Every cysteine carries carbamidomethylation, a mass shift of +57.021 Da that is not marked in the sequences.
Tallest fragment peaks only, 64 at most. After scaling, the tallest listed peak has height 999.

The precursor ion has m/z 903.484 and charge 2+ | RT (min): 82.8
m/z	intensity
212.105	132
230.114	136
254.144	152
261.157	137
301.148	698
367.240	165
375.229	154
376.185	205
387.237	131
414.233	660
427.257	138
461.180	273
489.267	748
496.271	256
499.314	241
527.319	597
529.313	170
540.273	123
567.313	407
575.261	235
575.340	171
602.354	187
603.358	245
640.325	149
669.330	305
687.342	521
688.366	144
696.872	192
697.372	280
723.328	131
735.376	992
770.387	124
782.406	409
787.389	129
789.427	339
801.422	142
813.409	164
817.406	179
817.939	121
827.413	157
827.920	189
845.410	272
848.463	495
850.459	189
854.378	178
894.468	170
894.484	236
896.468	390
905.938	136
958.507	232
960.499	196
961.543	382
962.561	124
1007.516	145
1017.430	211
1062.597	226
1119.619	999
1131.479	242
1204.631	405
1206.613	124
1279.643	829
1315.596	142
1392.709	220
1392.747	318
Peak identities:
212.105,b3-H2O
230.114,b3
301.148,b4
375.229,y3
414.233,b5
527.319,b6
575.340,y5
640.325,y11^2
669.330,b7-H2O
687.342,b7
688.366,y12-NH3^2
696.872,y12^2
697.372,y12^2+i
735.376,y6
827.413,b9-H2O
845.410,b9
848.463,y7
894.484,precursor-H2O^2
958.507,b10
961.543,y8
1062.597,y9
1119.619,y10
1279.643,y11
1392.747,y12
Sequences that fit:
1. GATAILCGTLICSILSR	0.99
Mods: only the fixed ones | Elemental formula: C76H136N22O24S2 | Calculated mass: 1804.9539 Da | Intensity explained: 52% | Measured neutral mass: 1804.953 Da | Order not shown by the fragments: G1-T3, S13-I14, L15-R17

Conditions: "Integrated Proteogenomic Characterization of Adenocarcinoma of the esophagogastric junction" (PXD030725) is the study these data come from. The biological source of the sample is Homo sapiens. Conditions of this sample: material: esophagogastric junction tissue. Protease used: trypsin. The experiment used autoflex as its mass spectrometer.